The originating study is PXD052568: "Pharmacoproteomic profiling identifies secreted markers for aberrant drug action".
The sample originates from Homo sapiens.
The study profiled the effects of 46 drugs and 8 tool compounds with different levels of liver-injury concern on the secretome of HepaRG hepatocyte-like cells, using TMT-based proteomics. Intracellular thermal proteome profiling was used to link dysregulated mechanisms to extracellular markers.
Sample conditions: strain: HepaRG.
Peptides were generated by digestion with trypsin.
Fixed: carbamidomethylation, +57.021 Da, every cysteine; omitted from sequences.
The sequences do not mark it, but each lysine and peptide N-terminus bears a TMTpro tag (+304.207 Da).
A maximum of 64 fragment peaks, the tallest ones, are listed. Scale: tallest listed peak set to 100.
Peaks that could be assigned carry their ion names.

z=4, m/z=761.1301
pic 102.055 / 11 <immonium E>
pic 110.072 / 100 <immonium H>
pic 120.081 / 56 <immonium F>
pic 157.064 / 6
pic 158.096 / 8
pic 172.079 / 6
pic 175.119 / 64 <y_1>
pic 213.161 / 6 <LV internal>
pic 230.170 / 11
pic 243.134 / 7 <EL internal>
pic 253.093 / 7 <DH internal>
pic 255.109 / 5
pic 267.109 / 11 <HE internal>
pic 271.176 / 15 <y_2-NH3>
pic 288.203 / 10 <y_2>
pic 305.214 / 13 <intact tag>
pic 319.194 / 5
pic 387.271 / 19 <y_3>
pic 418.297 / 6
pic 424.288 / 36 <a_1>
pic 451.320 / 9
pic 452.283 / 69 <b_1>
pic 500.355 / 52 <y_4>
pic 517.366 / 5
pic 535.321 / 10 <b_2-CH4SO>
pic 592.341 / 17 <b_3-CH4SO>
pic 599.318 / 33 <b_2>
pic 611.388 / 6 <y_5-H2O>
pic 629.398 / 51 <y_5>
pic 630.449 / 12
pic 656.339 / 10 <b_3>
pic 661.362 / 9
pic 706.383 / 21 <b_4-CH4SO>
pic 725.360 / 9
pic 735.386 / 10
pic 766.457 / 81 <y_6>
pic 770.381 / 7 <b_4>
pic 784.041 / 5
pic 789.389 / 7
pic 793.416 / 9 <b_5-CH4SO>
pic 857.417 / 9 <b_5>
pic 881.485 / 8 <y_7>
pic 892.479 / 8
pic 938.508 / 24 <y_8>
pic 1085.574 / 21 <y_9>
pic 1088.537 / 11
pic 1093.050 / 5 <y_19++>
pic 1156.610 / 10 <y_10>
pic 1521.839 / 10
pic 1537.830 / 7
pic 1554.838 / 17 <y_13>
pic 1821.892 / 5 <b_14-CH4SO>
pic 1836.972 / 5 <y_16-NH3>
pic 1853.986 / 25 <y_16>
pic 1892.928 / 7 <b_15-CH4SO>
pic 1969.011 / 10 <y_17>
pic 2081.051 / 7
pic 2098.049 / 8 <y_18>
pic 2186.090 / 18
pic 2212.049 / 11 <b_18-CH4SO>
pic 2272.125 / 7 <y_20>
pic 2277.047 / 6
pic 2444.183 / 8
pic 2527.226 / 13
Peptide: FM[+15.9949]GNSSEDALDRELAFGDHELVIR 99%
Modified residues: oxidation on M2 | Molecular formula: C125[13C]7H206N34[15N]2O44S | Calculated mass: 3040.4885 Da | Precursor error: +0.9 ppm | Explained intensity: 82% | Bond coverage: 19 of 23 | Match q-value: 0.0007 | Protein's organism: Homo sapiens | Observed mass: 3040.491 Da